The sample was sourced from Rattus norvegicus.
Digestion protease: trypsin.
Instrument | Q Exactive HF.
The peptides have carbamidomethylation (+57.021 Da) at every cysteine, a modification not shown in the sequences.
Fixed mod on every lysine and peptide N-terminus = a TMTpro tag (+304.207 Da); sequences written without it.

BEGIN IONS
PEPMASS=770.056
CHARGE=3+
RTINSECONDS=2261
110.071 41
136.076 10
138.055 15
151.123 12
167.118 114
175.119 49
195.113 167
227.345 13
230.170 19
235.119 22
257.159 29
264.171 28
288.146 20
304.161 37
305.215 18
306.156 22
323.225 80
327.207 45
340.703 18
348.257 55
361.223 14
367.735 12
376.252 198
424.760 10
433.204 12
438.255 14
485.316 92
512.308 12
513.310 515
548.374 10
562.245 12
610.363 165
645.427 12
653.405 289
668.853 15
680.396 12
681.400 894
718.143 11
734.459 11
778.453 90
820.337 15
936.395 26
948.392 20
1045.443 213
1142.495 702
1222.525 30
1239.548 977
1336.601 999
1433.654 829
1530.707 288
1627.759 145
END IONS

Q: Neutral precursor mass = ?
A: Applying (m/z − 1.00728) × 3 yields 2307.146 Da.

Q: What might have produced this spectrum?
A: AHPAPPPPPPPQEEEEER
Chance of being right: 0.99

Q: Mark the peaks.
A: 175.119 [y1], 304.161 [y2], 433.204 [y3], 562.245 [y4], 820.337 [y6], 948.392 [y7], 1045.443 [y8], 1142.495 [y9], 1239.548 [y10], 1336.601 [y11], 1433.654 [y12], 1530.707 [y13], 1627.759 [y14], 376.252 [b1], 513.310 [b2], 257.159 [b2(2+)], 610.363 [b3], 681.400 [b4], 778.453 [b5], 438.255 [b6(2+)], 1222.525 [y10-17], 348.257 [a1], 485.316 [a2], 653.405 [a4], 167.118 [int PP-28], 195.113 [int PP], 235.119 [int HP], 306.156 [int HPA], 110.071 [immonium H], 305.215 [intact tag]